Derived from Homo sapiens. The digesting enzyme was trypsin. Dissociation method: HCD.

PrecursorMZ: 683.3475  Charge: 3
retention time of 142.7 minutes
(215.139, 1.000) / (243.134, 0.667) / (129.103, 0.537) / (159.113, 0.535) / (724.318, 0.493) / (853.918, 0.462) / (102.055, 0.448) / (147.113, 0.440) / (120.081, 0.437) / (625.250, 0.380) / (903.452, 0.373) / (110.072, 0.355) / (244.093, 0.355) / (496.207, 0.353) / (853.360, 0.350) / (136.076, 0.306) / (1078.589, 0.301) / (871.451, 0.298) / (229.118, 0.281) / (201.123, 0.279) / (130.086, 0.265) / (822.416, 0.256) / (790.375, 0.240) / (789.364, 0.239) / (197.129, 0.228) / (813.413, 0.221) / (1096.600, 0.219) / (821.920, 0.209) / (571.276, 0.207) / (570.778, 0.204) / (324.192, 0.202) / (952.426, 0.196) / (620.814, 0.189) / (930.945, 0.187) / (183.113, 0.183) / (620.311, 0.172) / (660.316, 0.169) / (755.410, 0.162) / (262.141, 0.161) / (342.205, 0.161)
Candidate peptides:
#1 ELVLQREVEVEVESM[Oxidation]DK (prob. 0.99)
Modifications: oxidation on M15
Formula: C86H146N22O33S
Mass error: +3.1 ppm
Explained intensity: 69%
Backbone bonds with an ion: 9 of 16
Source protein: Staphylococcal nuclease domain-containing protein 1 (SND1, Q7KZF4)
Precursor neutral mass: 2047.021 Da
Order not fixed by the main ion series: E1-L2, L4-E9, S14-M15
Marked peaks:
215.139 → a2
243.134 → b2
129.103 → y1-H2O
724.318 → y6
853.918 → y14++
102.055 → a1
147.113 → y1
625.250 → y5
903.452 → y15++
496.207 → y4
853.360 → y7
1078.589 → b9-H2O
871.451 → y15-CH4SO++
229.118 → int. EV
201.123 → int. EV-CO
130.086 → y1-NH3
822.416 → y14-CH4SO++ isotope
789.364 → y7-CH4SO
1096.600 → b9
821.920 → y14-CH4SO++
324.192 → b3-H2O
952.426 → y8
660.316 → y6-CH4SO
262.141 → y2
342.205 → b3